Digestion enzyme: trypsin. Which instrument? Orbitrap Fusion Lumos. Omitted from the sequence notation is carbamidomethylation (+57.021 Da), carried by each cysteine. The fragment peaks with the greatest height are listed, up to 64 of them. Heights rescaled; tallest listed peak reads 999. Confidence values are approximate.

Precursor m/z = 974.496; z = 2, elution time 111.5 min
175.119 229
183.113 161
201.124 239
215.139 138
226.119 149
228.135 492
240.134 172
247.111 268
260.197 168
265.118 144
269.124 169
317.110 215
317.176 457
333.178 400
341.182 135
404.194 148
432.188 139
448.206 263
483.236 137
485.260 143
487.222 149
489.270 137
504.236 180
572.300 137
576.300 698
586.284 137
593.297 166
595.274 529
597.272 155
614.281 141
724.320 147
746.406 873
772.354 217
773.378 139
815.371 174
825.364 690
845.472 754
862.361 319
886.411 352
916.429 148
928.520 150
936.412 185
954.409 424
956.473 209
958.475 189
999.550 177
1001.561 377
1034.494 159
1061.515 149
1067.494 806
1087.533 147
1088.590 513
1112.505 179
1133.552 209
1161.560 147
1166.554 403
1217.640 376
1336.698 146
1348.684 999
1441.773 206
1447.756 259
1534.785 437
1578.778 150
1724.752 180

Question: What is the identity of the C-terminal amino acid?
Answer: K (lysine).

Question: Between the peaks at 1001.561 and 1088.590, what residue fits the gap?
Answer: The gap comes to 87.029. The residue that fits is serine (S), residue mass 87.032.

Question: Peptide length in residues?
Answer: Length: 18 residues.

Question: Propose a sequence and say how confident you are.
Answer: LNWSVMESGVVGISNDIK (high)

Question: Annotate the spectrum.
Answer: 228.14 b2 | 260.20 y2 | 317.11 int SND | 483.24 b4-H2O | 489.27 y4 | 576.30 y5 | 746.41 y7 | 845.47 y8 | 1001.56 y10 | 1088.59 y11 | 1217.64 y12 | 1348.68 y13 | 1447.76 y14 | 1534.79 y15

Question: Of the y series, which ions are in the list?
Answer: y2, y4, y5, y7, y8, y10, y11, y12, y13, y14 and y15.

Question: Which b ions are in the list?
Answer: b2.